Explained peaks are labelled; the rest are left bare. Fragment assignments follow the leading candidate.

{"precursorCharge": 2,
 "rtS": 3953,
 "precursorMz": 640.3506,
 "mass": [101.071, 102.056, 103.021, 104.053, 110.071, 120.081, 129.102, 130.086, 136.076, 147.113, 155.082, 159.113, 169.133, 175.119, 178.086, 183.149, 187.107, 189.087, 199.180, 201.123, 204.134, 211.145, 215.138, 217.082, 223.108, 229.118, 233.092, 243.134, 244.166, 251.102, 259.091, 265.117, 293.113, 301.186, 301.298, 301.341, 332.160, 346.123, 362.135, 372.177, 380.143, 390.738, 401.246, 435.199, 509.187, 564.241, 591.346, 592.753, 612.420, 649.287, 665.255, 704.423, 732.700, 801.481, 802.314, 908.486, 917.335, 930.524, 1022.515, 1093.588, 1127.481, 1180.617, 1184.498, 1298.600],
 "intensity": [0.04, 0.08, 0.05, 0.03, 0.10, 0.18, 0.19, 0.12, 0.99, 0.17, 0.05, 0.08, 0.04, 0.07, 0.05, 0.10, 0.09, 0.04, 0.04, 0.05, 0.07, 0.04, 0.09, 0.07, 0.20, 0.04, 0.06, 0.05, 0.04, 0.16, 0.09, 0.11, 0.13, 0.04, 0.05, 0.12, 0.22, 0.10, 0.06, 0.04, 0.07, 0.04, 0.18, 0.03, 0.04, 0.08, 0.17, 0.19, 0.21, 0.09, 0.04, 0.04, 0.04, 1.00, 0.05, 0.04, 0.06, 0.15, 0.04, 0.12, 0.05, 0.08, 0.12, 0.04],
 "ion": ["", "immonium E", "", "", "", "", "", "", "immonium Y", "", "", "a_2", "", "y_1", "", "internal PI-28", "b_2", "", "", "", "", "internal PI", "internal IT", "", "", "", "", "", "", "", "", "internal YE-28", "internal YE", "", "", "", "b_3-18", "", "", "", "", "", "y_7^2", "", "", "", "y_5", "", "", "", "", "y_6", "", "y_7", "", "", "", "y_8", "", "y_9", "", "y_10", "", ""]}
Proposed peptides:
* VSYEPITTTLR (confidence 0.99)
Mods: none; Calculated monoisotopic mass: 1278.6820 Da; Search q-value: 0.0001; Taxon: Mus musculus
Probably mixed in: YSEEILGPLDHDDQCGK, charge 3, m/z 640.29; its peaks: 147.11 y_1 | 204.13 y_2 | 251.10 b_2 | 380.14 b_3 | 435.20 y_4 | 509.19 b_4 | 665.26 y_6 | 802.31 y_7 | 917.34 y_8 | 1127.48 y_10 | 1184.50 y_11

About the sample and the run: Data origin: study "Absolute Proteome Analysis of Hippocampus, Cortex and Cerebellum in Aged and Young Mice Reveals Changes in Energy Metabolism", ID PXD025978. The sample was prepared from Mus musculus. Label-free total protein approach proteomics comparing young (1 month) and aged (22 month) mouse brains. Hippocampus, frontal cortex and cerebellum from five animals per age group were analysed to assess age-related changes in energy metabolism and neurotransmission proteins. Experimental condition: strain: C57BL/10J; extract: SDS lysate, MED FASP LysC and trypsin digest. Digestion protease: trypsin. These are HCD spectra acquired on Q Exactive HF.